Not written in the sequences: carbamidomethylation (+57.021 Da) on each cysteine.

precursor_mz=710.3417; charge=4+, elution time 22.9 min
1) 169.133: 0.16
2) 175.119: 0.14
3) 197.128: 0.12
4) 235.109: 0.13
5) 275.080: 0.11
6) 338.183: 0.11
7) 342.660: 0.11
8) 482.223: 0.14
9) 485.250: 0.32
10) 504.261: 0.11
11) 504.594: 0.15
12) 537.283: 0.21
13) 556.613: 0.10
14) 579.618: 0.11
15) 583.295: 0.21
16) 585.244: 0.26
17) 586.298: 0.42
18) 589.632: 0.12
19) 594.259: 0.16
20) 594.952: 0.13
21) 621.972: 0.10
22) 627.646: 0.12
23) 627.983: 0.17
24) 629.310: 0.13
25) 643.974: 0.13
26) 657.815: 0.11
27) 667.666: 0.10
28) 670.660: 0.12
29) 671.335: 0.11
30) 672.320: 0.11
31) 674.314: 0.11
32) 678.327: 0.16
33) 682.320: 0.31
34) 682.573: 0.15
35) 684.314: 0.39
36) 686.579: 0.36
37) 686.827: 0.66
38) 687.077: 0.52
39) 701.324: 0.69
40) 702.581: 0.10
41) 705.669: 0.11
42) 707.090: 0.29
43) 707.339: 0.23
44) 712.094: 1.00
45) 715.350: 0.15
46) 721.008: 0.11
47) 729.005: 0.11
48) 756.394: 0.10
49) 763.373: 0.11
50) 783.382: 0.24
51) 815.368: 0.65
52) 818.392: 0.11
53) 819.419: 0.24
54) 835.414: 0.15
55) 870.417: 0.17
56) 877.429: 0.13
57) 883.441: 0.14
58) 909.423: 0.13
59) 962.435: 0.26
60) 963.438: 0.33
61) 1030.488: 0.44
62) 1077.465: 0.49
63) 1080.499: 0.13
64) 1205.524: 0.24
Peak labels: 701.324 y5; 815.368 y6; 1077.465 y8; 586.298 y4; 684.314 b6; 485.250 y3; 585.244 b5; 962.435 y7; 783.382 b7; 1205.524 y9; 169.133 a2; 594.259 y9-H2O++; 175.119 y1; 197.128 b2; 338.183 y2
Candidate sequences: {"VPNCNVVPHFNK(+114.04)IQDFNDTFYR": 0.99}
PTMs: a diglycine remnant of ubiquitin on K12
Formula: C127H184N36O37S
Calculated mass: 2837.3344 Da
Precursor mass error: +1.2 ppm
Matched intensity: 33%
Organism: Homo sapiens
Residues the ladder does not order: V1-P2, N3-N5, P8-I13

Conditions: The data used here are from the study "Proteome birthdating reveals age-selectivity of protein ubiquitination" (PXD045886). The specimen is from Homo sapiens. The study develops proteome birthdating, which barcodes proteins by their time of synthesis with NeuCode isotopic lysine labels, to measure turnover and the age distribution of ubiquitinated proteins in human cells. These two runs are vehicle (DMSO) treated replicates. Sample details: treatment: vehicle (DMSO). Protease: trypsin. Setup: Orbitrap Fusion Lumos, HCD.